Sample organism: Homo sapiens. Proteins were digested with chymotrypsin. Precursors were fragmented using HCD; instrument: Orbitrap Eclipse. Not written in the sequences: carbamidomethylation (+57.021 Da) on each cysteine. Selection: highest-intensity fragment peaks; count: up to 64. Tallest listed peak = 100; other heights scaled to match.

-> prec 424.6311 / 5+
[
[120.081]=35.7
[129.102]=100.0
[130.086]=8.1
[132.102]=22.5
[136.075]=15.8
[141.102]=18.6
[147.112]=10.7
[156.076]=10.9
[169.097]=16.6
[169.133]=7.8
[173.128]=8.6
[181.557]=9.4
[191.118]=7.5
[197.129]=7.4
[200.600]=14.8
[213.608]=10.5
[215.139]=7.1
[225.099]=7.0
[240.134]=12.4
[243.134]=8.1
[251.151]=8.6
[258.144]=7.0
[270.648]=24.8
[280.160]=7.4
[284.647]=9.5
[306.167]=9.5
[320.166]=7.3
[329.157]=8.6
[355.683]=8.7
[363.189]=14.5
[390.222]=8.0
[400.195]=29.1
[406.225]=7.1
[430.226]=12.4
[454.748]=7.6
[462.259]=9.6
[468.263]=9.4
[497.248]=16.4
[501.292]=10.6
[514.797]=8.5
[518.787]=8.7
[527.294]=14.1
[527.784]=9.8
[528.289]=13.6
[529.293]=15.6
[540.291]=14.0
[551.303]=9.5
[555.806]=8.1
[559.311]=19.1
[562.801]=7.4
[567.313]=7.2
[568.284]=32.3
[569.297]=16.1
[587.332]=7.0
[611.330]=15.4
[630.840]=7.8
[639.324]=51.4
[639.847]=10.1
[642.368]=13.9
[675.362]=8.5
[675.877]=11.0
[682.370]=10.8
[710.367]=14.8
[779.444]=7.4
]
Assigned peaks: 132.102 is y1 +L, 400.195 is b4, 200.600 is b4^2+, 497.248 is b5 +P, 568.284 is b6 +A, 284.647 is b6^2+, 639.324 is b7 +A, 320.166 is b7^2+, 710.367 is b8 +A, 355.683 is b8^2+, 243.134 is y2-H2O, 540.291 is a6, 611.330 is a7, 240.134 is internal PAA, 329.157 is internal GRD
Hits:
1) AGRDPAAAPATGNKKTHLTEL (90%)
Mods: none
Formula: C90H151N29O30
Precursor error: +0.4 ppm
Share of listed intensity explained: 30%
Backbone bonds with an ion: 6 of 20
From protein: 2-oxoglutarate dehydrogenase complex component E1 (OGDH, Q02218)
Location: 986-1006
Species: Homo sapiens
Order not shown by the fragments: A1-D4, P9-E20